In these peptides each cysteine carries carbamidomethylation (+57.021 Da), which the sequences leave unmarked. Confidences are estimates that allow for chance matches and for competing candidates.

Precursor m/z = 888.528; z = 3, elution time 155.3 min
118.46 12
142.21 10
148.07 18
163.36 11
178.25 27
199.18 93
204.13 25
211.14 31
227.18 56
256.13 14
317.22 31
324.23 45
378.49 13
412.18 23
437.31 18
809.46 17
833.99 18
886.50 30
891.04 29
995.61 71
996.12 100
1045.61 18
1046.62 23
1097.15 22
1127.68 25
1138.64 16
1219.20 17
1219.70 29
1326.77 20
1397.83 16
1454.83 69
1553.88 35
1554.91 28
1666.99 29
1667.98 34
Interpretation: ILSSATTPLIIVGAQALKGEAGAALLGK
ID confidence: 0.90
PTMs: none; Elemental formula: C120H211N31O36; Calculated mass: 2662.5633 Da; Share of listed intensity explained: 71%; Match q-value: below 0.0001; Stretches of unproven order: S3-T7, P8-I10, I11-V12, Q15-A16, L17-K18, G19-L25, G27-K28
Matched peaks:
* 199.18 = a2+
* 204.13 = y2+
* 211.14 = PL internal
* 227.18 = b2+
* 317.22 = y3+
* 324.23 = PLI internal
* 437.31 = PLII internal
* 833.99 = y18++
* 886.50 = y10+
* 995.61 = y21++
* 996.12 = y21++ isotope
* 1127.68 = y12+
* 1219.20 = y26++
* 1219.70 = y26++ isotope
* 1326.77 = y14+
* 1397.83 = y15+
* 1454.83 = y16+
* 1666.99 = y18+
* 1667.98 = y18+ isotope

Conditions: The sample under study is from Caenorhabditis elegans. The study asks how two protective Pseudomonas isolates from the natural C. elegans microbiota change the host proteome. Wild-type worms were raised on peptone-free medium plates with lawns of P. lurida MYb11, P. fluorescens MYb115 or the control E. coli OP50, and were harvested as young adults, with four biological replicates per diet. About 1,500 worms per replicate were lysed with SDS/guanidinium buffer, sonicated with glass beads, reduced, alkylated and digested by SP3. Label-free DDA HCD nanoLC-MS/MS used a 2 h gradient on a 50 cm C18 column with an Orbitrap Fusion Lumos. Recorded for this sample: material: whole body; genotype: wild type; treatment: Pseudomonas lurida MYb11; time: 12 h post L4 (young adult); medium: peptone-free medium plates. The digestion used trypsin. Run on Orbitrap Fusion Lumos, fragmented with HCD.